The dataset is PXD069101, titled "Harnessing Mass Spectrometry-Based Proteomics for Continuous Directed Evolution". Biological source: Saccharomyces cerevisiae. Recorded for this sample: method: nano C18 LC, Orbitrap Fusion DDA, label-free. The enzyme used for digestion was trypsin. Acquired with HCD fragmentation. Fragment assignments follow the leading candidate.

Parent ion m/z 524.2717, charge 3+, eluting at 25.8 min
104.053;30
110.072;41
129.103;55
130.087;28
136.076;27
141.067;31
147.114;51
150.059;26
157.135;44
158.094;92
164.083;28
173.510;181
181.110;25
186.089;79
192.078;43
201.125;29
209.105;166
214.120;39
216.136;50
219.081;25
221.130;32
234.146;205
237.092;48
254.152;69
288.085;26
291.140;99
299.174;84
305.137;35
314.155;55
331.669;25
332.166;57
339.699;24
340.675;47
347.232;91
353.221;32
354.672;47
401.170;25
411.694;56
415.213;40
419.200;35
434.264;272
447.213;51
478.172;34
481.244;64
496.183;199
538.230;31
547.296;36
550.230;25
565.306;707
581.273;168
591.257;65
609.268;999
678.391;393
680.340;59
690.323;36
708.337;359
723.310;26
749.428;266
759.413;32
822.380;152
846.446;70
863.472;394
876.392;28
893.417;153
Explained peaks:
immonium M	104.05
immonium H	110.07
y1-H2O	129.10
y1-NH3	130.09
y1	147.11
b6(2+)	339.70
b4-H2O	419.20
y9(2+)	447.21
b5-H2O	547.30
b5	565.31
b6	678.39
y9-NH3	876.39
y9	893.42
ID: HLDAKLSTPGAM[Oxidation]GEK
Probability: 0.55